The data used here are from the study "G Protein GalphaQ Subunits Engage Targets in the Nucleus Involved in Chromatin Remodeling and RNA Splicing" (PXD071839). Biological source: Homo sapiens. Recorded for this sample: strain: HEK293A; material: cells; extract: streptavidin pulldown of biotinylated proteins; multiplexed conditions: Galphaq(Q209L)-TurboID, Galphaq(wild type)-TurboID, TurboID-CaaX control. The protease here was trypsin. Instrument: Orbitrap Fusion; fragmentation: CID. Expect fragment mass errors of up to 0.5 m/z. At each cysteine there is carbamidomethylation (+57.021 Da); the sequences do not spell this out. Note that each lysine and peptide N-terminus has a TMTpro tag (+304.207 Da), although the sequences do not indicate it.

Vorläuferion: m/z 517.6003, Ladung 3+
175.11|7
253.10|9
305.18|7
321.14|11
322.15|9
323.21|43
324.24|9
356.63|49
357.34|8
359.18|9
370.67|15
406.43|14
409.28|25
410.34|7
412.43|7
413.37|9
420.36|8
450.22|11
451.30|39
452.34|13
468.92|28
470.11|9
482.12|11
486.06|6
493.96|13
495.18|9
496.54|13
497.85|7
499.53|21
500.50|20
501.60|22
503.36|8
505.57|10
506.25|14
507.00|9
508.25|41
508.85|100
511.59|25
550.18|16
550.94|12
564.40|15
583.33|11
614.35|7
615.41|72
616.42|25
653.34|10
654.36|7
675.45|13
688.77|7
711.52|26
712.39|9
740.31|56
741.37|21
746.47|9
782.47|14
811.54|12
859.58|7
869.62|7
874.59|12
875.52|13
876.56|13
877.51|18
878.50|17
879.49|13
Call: FYPVSEDPHR, probability 0.99
Matched intensity: 29%
Bonds covered: 7 of 9
Order not shown by the fragments: E6-D7, P8-H9
Peak annotations: 615.41 b2, 740.31 y6, 468.92 y8 2+, 616.42 b2 iso1, 409.28 y3, 741.37 y6 iso1, 550.18 y9 2+, 370.67 y6 2+, 506.25 y4-H2O, 811.54 b4, 653.34 y5, 420.36 y7 2+, 175.11 y1, 410.34 y3 iso1, 688.77 b9 2+